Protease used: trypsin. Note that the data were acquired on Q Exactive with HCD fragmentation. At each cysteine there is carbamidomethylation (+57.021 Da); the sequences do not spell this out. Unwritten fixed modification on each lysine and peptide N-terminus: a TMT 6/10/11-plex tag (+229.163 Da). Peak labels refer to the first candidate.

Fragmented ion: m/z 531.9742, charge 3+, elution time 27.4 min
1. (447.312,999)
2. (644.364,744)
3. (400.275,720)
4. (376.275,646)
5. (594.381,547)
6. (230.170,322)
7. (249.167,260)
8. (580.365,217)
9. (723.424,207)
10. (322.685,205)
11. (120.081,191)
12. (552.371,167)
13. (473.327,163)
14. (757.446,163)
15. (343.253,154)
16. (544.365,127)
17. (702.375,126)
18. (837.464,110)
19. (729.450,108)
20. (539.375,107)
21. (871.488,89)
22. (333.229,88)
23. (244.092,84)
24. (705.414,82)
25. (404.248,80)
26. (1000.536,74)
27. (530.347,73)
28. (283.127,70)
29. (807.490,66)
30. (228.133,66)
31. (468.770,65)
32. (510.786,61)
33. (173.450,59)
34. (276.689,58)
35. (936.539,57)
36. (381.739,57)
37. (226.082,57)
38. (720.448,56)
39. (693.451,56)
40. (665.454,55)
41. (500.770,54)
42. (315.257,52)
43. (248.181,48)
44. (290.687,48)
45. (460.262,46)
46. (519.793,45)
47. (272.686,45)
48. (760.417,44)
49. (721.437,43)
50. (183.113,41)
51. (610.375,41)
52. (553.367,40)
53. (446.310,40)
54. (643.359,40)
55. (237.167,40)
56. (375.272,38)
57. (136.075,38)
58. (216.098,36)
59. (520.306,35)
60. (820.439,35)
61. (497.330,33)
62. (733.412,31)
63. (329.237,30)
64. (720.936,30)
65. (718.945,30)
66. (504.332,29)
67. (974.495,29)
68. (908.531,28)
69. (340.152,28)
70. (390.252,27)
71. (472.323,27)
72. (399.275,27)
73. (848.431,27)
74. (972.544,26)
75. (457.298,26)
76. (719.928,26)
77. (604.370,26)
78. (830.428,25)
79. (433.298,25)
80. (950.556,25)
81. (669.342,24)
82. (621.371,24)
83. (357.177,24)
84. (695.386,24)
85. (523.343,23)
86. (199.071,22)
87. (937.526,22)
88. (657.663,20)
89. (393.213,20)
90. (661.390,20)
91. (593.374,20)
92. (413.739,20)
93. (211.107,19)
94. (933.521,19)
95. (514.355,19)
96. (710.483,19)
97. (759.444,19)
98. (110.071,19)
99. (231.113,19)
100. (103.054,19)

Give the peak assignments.
120.081 Imm-F, 216.098 int. NE-CO, 226.082 int. NE-H2O, 228.133 int. LN, 230.170 whole tag, 244.092 int. NE, 315.257 a1, 343.253 b1, 357.177 int. LNE, 376.275 y1, 400.275 b2, 447.312 y2, 497.330 b3, 580.365 b4-CH4SO, 594.381 y3, 644.364 b4, 693.451 b5-CH4SO, 705.414 y4-H2O, 723.424 y4, 729.450 a5, 757.446 b5, 807.490 b6-CH4SO, 820.439 y5-NH3, 837.464 y5, 871.488 b6, 933.521 y6-NH3, 936.539 b7-CH4SO, 950.556 y6, 1000.536 b7

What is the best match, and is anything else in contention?
* IGPM[Oxidation]LNEFAK (firm)

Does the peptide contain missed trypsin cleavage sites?
None.

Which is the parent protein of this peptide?
GDSL esterase/lipase ESM1 (ESM1, Q9LJG3), residues 244 to 253; number of other genes with the same peptide: 3.

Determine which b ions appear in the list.
b1, b2, b3, b4, b5, b6 and b7.